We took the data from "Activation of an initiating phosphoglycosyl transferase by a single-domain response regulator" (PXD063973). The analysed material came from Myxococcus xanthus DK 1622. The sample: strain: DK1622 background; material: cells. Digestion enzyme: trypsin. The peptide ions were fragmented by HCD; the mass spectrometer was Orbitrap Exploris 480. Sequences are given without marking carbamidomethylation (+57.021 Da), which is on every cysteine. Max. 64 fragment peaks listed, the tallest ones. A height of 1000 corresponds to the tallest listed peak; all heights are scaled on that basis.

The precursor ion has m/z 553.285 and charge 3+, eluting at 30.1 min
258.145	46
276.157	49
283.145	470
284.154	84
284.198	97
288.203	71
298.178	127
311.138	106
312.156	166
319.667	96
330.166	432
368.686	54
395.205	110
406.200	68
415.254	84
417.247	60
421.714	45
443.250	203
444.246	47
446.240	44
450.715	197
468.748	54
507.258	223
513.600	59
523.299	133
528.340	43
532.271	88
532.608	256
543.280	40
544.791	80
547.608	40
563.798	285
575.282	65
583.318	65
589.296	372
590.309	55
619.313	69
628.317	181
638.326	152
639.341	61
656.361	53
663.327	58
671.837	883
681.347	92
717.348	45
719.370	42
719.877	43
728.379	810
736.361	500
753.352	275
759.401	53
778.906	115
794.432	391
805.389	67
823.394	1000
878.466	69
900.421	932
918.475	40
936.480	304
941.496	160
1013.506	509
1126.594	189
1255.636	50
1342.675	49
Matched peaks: 395.205 -> y_3; 523.299 -> y_4; 638.326 -> y_5; 319.667 -> y_5++; 753.352 -> y_6; 900.421 -> y_7; 450.715 -> y_7++; 1013.506 -> y_8; 507.258 -> y_8++; 1126.594 -> y_9; 563.798 -> y_9++; 1255.636 -> y_10; 628.317 -> y_10++; 1342.675 -> y_11; 671.837 -> y_11++; 728.379 -> y_12++; 778.906 -> y_13++; 619.313 -> y_10-H2O++; 663.327 -> y_11-NH3++; 719.370 -> y_12-H2O++; 298.178 -> b_3-H2O; 547.608 -> p-NH3+++; 312.156 -> internal LSE-H2O; 330.166 -> internal LSE; 443.250 -> internal LSEL; 719.877 -> y_12-H2O++ 13C
Candidate: TTLSELIFDDKYGR
Match probability: 99%
Molecular formula: C74H116N18O25
Calculated monoisotopic mass: 1656.8359 Da
Share of listed intensity explained: 54%
Bonds covered: 11 of 13
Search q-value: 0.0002
Cleavage: one end was not made by the enzyme
Residues whose order the peaks leave open: Y12-R14